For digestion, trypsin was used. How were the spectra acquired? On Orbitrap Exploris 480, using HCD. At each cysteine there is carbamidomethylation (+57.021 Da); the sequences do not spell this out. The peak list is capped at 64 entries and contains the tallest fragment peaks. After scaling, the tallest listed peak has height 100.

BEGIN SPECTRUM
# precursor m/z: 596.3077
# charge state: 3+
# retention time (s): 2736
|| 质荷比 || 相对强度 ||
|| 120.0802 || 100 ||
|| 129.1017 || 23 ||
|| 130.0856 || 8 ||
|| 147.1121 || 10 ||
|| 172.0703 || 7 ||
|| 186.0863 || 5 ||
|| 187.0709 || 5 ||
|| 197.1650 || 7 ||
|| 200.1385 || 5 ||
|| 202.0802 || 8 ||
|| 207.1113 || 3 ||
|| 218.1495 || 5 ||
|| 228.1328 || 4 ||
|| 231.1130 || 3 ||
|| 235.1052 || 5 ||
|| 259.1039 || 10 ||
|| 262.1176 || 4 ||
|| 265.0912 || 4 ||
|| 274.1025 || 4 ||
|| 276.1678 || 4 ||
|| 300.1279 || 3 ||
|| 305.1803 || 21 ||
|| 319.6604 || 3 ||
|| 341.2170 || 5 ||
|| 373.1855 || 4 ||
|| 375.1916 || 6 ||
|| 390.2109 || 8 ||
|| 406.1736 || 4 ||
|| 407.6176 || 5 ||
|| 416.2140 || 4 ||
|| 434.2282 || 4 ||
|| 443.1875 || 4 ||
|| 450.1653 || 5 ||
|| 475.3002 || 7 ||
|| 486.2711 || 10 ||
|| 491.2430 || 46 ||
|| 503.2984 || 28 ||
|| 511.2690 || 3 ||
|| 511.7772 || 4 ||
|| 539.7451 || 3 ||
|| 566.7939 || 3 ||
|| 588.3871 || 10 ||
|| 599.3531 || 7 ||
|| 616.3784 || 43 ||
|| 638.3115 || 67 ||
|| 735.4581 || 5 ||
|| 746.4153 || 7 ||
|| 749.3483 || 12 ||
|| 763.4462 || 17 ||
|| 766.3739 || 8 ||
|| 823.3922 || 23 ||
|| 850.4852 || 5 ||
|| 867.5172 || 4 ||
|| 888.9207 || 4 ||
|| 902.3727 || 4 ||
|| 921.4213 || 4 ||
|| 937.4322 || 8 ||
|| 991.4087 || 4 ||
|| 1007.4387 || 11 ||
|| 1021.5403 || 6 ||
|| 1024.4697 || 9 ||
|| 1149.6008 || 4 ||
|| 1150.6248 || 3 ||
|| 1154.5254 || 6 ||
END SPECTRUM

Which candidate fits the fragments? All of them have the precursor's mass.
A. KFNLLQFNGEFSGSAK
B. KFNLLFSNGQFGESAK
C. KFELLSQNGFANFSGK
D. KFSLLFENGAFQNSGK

B.

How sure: confident
Peak assignments:
120.08 → Imm-F
129.10 → y1-H2O
130.09 → y1-NH3
147.11 → y1
172.07 → NG internal
186.09 → GQ internal
187.07 → GE internal
200.14 → y2-H2O
202.08 → SN internal
207.11 → FS-CO internal
218.15 → y2
228.13 → NL internal
235.11 → FS internal
259.10 → SNG internal
262.12 → FN internal
274.10 → GES internal
276.17 → b2
300.13 → NGQ internal
305.18 → y3
319.66 → y6²⁺
341.22 → NLL internal
373.19 → b3-NH3
390.21 → b3
416.21 → y4-H2O
434.23 → y4
475.30 → a4
486.27 → b4-NH3
491.24 → y5
503.30 → b4
511.27 → b9²⁺
566.79 → b10-NH3²⁺
588.39 → a5
599.35 → b5-NH3
616.38 → b5
638.31 → y6
746.42 → b6-NH3
749.35 → y7-NH3
763.45 → b6
766.37 → y7
823.39 → y8
850.49 → b7
937.43 → y9
1007.44 → y10-NH3
1021.54 → b9
1024.47 → y10
1149.60 → b10